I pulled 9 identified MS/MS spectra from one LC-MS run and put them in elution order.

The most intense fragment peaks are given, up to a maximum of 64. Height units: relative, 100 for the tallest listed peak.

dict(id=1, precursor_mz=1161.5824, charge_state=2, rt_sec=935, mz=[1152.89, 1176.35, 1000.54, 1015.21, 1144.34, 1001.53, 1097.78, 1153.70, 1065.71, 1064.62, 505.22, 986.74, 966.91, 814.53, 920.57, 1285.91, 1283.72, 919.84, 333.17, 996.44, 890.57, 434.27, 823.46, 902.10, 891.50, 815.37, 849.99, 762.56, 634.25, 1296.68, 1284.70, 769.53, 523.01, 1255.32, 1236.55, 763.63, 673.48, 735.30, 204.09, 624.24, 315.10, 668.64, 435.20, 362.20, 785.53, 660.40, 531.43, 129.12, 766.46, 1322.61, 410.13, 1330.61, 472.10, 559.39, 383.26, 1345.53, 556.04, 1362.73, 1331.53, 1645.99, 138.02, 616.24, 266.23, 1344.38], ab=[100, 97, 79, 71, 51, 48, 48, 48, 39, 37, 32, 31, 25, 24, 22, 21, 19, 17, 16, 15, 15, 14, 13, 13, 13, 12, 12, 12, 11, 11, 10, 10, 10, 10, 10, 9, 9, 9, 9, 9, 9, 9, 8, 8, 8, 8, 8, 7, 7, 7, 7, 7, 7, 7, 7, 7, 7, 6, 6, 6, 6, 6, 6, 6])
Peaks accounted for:
y1-H2O 129.12
b4-H2O 315.10
b4 or y2 333.17
y3 434.27
y4 505.22
a6 531.43
b6 559.39
y5-H2O 616.24
y5 634.25
b7 660.40
y6 762.56
y7 890.57
y17-H2O^2 or b19-H2O^2 986.74
b10 1000.54
b10 13C 1001.53
parent-H2O^2 1152.89
y11 1322.61
Suggested sequence: STGSLLTPSRSESEKQEATWK 90%
Formula: C98H160N28O37
Calculated mass: 2321.1499 Da
Backbone bonds with an ion: 8 of 20
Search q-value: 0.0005

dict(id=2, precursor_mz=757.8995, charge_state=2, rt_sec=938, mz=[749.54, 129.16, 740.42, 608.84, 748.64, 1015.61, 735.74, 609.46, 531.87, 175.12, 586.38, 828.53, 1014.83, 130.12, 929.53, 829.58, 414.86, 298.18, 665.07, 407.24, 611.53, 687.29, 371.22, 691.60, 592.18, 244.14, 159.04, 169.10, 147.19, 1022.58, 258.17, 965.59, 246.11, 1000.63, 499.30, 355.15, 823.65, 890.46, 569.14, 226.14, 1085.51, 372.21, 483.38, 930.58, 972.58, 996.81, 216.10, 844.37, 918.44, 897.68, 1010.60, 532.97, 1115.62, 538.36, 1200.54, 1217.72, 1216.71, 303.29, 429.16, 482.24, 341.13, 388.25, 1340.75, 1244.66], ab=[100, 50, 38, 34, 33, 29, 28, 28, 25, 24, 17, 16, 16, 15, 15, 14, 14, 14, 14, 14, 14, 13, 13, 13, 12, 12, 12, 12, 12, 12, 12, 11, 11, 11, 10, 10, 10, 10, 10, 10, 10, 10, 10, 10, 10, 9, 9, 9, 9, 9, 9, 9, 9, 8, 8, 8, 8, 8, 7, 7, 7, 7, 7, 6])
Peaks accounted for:
y1 175.12
y2 246.11
y8^2 414.86
a4 429.16
b5-NH3 569.14
b5 586.38
b6 687.29
parent-H2O^2 748.64
y8 828.53
y9 929.53
y9 13C 930.58
b9 1010.60
y11 1115.62
y12 1244.66
b13 1340.75
Suggested sequence: NREGETPLLTASAR 99%
Formula: C62H107N21O23
Calculated mass: 1513.7849 Da
Backbone bonds with an ion: 7 of 13
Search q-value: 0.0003

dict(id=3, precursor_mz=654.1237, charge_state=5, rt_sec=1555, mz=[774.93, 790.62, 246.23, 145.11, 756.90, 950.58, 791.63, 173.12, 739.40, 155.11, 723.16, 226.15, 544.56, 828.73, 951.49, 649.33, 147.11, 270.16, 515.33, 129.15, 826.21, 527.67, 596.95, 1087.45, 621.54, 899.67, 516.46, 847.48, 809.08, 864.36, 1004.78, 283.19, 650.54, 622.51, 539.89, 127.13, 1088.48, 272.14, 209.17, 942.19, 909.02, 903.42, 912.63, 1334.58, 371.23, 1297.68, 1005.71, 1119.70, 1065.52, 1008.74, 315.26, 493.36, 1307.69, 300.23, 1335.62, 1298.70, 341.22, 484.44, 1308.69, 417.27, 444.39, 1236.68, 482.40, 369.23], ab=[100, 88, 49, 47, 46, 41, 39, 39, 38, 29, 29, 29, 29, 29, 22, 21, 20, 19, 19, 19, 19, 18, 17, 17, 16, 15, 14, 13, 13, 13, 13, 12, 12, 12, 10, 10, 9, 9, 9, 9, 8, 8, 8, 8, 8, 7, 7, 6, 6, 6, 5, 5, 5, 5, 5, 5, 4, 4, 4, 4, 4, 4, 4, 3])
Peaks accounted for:
y1-H2O 129.15
a2 145.11
y1 147.11
b2-H2O 155.11
b2 173.12
b3-H2O 226.15
y2 246.23
b6^2 272.14
b4 315.26
b5 444.39
y5 515.33
y16^3 527.67
y11^2 544.56
y18^3 596.95
y13^2 649.33
y16^2 790.62
b15^2 809.08
y17^2 826.21
y24^3 828.73
y9 847.48
y26^3 909.02
y27^3 942.19
y10 or b28^3 950.58
y29^3 1008.74
y11 1087.45
y11 13C 1088.48
y13 1297.68
y13 13C 1298.70
b12 1307.69
b12 13C 1308.69
Suggested sequence: ATAAEVLKHQEETAHAPGQPLHCSTGSPGDVK 99%
Formula: C138H220N42O48S
Calculated mass: 3265.5786 Da
Backbone bonds with an ion: 16 of 31
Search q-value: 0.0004

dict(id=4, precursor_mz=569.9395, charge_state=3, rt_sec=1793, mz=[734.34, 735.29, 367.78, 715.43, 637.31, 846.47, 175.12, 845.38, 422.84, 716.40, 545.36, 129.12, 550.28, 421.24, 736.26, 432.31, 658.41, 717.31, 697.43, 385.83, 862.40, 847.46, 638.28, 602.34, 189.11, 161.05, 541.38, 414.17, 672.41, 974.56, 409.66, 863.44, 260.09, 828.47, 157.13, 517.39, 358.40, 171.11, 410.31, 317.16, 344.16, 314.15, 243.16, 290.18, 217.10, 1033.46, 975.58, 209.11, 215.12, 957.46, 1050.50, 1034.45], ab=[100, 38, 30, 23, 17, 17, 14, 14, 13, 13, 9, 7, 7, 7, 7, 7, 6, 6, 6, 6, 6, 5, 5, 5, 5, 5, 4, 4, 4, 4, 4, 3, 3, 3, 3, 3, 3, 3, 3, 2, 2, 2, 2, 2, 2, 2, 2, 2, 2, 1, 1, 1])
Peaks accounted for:
y1 or b2 175.12
y2 290.18
b7^2 358.40
y6^2 367.78
b4-H2O 414.17
y3 421.24
y7-H2O^2 422.84
b4 432.31
b5 545.36
y4 550.28
y5 637.31
y5 13C 638.28
b6 658.41
b7-H2O 697.43
b7 715.43
b7 13C 716.40
y6 734.34
y6 13C 735.29
b8-H2O 828.47
y7-NH3 845.38
b8 846.47
b8 13C 847.46
y7 862.40
y7 13C 863.44
b9 974.56
b9 13C 975.58
y9 1050.50
Suggested sequence: SSKEILGMQPSEMDR 99%
Formula: C69H118N20O26S2
Calculated mass: 1706.7968 Da
Backbone bonds with an ion: 10 of 14
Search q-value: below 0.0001

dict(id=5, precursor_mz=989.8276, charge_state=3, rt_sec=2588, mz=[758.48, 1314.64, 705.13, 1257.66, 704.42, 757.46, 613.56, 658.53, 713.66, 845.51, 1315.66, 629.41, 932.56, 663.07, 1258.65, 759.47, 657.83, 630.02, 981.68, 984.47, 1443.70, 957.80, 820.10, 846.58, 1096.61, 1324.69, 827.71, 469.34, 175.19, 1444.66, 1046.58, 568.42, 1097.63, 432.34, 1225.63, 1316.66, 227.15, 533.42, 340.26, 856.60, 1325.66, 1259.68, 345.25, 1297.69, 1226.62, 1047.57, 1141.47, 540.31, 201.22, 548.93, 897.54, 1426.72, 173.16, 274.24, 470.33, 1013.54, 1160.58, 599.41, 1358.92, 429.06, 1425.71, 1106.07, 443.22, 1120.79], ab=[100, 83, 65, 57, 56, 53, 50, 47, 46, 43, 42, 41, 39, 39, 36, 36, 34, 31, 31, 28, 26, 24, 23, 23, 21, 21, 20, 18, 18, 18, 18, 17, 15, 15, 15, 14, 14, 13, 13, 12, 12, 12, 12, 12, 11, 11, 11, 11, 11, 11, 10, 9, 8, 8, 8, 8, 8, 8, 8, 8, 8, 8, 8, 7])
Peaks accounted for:
y3^2 173.16
y1 175.19
y2 274.24
y3 345.25
y4 432.34
b5 443.22
y5 533.42
b11^2 548.93
b12^2 613.56
y12^2 629.41
y13^2 657.83
b13^2 663.07
b14-H2O^2 704.42
b14^2 713.66
b8 757.46
y7 758.48
y7 13C 759.47
b16^2 827.71
y8 845.51
y8 13C 846.58
y9 932.56
y10 1046.58
y10 13C 1047.57
b11 1096.61
b11 13C 1097.63
y11 1160.58
b12 1225.63
b12 13C 1226.62
y12 1257.66
y12 13C 1258.65
y13-NH3 1297.69
y13 1314.64
y13 13C 1315.66
b13 1324.69
b13 13C 1325.66
y14-NH3 1426.72
y14 1443.70
y14 13C 1444.66
Suggested sequence: SPGSNSKVPEIEVTVEGPNNSSPQTSAVR 99%
Formula: C123H203N37O48
Calculated mass: 2966.4581 Da
Backbone bonds with an ion: 19 of 28
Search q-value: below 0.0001

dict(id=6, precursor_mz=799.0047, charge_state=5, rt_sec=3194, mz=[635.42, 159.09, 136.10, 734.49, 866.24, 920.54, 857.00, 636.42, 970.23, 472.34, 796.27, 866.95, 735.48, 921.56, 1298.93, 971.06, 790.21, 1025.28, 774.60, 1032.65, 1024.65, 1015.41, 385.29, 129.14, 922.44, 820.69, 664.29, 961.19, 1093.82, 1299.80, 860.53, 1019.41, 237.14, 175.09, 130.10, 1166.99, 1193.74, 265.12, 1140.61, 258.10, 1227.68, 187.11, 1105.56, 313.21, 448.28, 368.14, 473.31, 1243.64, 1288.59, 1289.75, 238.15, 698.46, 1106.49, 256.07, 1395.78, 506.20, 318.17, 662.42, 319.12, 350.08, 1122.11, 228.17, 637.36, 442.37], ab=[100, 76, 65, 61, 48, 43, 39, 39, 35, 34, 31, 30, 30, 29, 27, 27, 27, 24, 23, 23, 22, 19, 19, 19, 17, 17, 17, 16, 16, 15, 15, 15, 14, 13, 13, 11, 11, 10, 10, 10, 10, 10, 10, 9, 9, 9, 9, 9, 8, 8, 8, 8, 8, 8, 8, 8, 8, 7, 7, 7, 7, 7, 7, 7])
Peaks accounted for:
immonium Y 136.10
immonium W 159.09
y1 175.09
a2 237.14
b2 265.12
y3 385.29
y4 472.34
y4 13C 473.31
b5-H2O 506.20
y5 635.42
y5 13C 636.42
y12^2 698.46
y6 734.49
y6 13C 735.48
b22^3 796.27
b24^3 866.24
y7 920.54
y7 13C 921.56
b28^3 970.23
b29^3 1024.65
y9 1140.61
b22^2 1193.74
y10 1227.68
b11 1243.64
b24^2 1298.93
y12 1395.78
Suggested sequence: YTASTPLRKPQPGQQEEKDSSGPLPASGYWVYSPIR 90%
Formula: C179H272N48O56
Calculated mass: 3989.9912 Da
Backbone bonds with an ion: 13 of 35
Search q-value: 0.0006

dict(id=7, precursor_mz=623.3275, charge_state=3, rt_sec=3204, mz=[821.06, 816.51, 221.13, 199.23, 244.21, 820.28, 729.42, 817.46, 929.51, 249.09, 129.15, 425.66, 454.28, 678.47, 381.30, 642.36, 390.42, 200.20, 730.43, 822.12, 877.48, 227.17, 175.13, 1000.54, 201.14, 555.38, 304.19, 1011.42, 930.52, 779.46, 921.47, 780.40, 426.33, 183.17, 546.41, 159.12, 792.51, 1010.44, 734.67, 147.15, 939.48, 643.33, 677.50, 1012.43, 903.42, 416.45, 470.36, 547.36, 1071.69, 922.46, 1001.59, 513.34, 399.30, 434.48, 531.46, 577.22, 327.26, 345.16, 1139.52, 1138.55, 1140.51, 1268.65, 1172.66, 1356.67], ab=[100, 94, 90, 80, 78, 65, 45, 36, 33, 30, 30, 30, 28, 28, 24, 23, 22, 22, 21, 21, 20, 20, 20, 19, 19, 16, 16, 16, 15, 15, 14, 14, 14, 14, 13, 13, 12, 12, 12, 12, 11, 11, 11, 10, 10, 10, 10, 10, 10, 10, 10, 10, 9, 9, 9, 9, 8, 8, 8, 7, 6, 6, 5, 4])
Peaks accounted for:
y1-H2O 129.15
y1 147.15
a2 221.13
y2-NH3 227.17
y2 244.21
b2 249.09
b8^2 399.30
b9-H2O^2 425.66
y4 454.28
b10^2 470.36
y5 555.38
b6-H2O 577.22
y6 642.36
y6 13C 643.33
y7 729.42
y7 13C 730.43
y8 816.51
y8 13C 817.46
y9 929.51
y9 13C 930.52
b10 939.48
y10 1000.54
y10 13C 1001.59
y11 1071.69
b12 1139.52
b12 13C 1140.51
y12 1172.66
Suggested sequence: TFSTSATTAALSSSTPIPK 99%
Formula: C81H134N20O30
Calculated mass: 1866.9575 Da
Backbone bonds with an ion: 12 of 18
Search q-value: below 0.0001

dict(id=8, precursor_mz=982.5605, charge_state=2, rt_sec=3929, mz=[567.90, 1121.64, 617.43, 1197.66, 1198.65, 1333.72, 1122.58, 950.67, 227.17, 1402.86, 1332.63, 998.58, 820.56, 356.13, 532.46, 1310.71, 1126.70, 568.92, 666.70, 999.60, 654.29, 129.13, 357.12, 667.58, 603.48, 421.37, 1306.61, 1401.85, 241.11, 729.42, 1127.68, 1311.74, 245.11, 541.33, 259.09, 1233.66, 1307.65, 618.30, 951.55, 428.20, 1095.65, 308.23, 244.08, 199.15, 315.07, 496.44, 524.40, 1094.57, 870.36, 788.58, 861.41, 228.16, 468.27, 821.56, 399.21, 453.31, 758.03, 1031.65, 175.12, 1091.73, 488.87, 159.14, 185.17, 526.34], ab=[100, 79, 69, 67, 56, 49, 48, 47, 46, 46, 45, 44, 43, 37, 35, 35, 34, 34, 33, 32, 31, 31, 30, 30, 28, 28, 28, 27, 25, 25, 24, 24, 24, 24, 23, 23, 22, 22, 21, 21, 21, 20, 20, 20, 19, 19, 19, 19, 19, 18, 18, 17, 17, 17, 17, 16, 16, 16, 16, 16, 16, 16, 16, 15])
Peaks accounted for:
y1-H2O 129.13
a2 199.15
b2 227.17
b6 654.29
y7 729.42
b8-H2O 820.56
y10 998.58
y10 13C 999.60
y11 1126.70
y11 13C 1127.68
y12 1197.66
y12 13C 1198.65
y13 1310.71
y13 13C 1311.74
Suggested sequence: LLLNEAIAQGLVSSHTAVK 90%
Formula: C87H150N24O27
Calculated mass: 1963.1102 Da
Backbone bonds with an ion: 6 of 18
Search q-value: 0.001

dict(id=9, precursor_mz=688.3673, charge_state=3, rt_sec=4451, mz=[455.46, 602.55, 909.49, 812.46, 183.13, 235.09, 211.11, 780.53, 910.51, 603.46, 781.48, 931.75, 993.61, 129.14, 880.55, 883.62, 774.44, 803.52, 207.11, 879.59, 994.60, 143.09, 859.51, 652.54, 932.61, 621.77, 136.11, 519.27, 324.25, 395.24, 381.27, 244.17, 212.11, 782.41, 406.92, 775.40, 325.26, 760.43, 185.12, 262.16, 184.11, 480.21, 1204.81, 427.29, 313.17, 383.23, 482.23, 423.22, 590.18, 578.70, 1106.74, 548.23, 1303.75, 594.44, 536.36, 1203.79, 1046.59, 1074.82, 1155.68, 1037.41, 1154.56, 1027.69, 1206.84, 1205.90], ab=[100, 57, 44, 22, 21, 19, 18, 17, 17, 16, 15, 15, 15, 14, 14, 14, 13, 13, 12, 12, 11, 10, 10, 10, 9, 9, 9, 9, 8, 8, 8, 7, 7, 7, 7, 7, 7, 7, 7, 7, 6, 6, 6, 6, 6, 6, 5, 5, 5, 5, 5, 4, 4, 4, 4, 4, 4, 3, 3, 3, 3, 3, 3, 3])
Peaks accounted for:
immonium Y 136.11
a2 207.11
b2 235.09
y2-H2O 244.17
y2 262.16
y7^2 406.92
y8^2 455.46
b10-H2O^2 519.27
y5 602.55
y5 13C 603.46
y12^2 652.54
y7 812.46
y8 909.49
y8 13C 910.51
b11 1154.56
y11 1206.84
y12 1303.75
Suggested sequence: AYVPLESPPTVPPLPNESR 90%
Formula: C94H147N23O29
Calculated mass: 2062.0735 Da
Backbone bonds with an ion: 7 of 18
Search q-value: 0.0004

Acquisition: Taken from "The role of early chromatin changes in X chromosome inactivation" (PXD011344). Sample: Mus musculus. Digestion: trypsin. How were the spectra acquired? On Orbitrap Fusion, using HCD. The fragment scans are low resolution (about ±0.5 m/z).